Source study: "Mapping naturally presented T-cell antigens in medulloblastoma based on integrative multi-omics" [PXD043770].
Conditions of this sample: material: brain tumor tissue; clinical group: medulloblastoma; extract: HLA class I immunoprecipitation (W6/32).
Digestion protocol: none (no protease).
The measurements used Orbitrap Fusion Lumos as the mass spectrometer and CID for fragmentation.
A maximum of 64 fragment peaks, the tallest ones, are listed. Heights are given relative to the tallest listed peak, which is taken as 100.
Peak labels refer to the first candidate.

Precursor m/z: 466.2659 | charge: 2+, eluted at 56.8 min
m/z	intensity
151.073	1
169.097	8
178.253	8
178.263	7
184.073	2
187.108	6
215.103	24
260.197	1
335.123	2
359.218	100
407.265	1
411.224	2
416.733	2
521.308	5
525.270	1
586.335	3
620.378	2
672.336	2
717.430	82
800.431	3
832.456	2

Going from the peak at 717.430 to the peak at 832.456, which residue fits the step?
The residue mass of aspartate (D) is 115.027, which matches the gap of 115.026.

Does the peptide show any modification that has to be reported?
No, none.

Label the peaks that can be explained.
260.197,y2
407.265,y3
521.308,y4
620.378,y5
717.430,y6
359.218,y6²⁺
832.456,y7
416.733,y7²⁺
215.103,b2
411.224,b4
525.270,b5
672.336,b6
800.431,b7
187.108,a2
586.335,int. PVNFK

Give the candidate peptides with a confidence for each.
VDPVNFKL
Chance of being right: 0.99

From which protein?
Hemoglobin subunit alpha (HBA1, P69905), residues 94 to 101; number of other genes with the same peptide: 2.